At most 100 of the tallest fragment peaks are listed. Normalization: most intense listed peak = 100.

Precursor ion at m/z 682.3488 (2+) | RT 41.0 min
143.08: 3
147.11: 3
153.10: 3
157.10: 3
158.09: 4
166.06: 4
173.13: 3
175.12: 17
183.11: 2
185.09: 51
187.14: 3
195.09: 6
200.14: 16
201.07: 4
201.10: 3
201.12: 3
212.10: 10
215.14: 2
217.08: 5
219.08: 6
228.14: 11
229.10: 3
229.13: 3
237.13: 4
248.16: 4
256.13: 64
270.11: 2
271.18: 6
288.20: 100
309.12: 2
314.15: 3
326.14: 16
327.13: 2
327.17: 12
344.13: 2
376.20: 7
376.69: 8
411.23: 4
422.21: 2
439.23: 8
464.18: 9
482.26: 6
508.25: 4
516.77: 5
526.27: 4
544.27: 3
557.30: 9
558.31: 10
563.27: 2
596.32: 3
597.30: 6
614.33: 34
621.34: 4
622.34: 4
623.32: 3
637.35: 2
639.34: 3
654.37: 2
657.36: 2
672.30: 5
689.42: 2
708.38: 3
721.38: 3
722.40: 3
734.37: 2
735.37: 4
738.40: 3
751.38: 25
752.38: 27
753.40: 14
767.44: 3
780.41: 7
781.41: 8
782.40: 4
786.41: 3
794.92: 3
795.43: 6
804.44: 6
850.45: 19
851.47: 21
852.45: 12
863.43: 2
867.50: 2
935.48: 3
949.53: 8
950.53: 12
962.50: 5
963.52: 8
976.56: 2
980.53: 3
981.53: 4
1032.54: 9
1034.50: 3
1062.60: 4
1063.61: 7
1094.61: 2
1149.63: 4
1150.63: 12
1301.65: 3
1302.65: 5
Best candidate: MSIPMDGTAVITK
Certainty: probable
Other candidates: -
Modifications: none | Molecular formula: C58H102N14O19S2 | Monoisotopic mass: 1362.6887 Da | Explained intensity: 6% | Bonds covered: 7 of 12 | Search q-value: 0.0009 | Protein: Calicin (CCIN, Q13939) | Species: Homo sapiens
Peak identities: 147.11 (y1); 248.16 (y2); 689.42 (y7); 804.44 (y8); 935.48 (y9); 1032.54 (y10); 516.77 (y10++); 219.08 (b2); 508.25 (y10-NH3++); 201.07 (b2-H2O); 314.15 (b3-H2O)

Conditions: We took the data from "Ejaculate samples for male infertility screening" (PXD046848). Species sampled: Homo sapiens. The study compares the proteome of whole ejaculate with the proteomes of seminal plasma and spermatozoa separated from the same ejaculate. The aim is to judge whether ejaculate can serve as a simple specimen for protein markers of male fertility. Semen came from three healthy normozoospermic fertile donors; each fraction was measured by label-free shotgun proteomics with technical replicate injections. Sample details: material: spermatozoa; clinical group: healthy normozoospermic fertile. The digesting enzyme was trypsin. Recorded on Q Exactive HF.